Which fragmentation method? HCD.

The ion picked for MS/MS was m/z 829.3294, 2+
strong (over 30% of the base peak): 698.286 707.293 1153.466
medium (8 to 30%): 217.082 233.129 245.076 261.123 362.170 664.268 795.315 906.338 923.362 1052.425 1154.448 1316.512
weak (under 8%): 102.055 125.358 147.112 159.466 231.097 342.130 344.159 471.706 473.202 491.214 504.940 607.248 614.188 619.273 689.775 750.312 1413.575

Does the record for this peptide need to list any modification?
Yes. Reportable: carbamidomethylation on C11.

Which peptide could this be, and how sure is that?
1. DEPYTEQMGNC(cam)GEK (confident, 99%)

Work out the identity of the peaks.
mz,ion
707.29,y12^2+
1153.47,y10
698.29,y12-18^2+
233.13,internal PY-28
664.27,y6
795.32,y7
1052.43,y9
261.12,internal PY
923.36,y8
362.17,internal PYT
1316.51,y11
906.34,y8-17
245.08,b2
217.08,a2
342.13,b3
344.16,internal PYT-18
1413.58,y12
147.11,y1
619.27,internal PYTEQ
607.25,y5
750.31,internal PYTEQM
102.06,E immonium
491.21,internal EPYT
231.10,internal TE

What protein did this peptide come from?
Calcium-activated chloride channel regulator 1 (CLCA1, A8K7I4), residues 115 to 128.

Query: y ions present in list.
y1, y5, y6, y7, y8, y9, y10, y11 and y12.

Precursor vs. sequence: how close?
The deviation from the calculated m/z of 829.3271 is +2.8 ppm.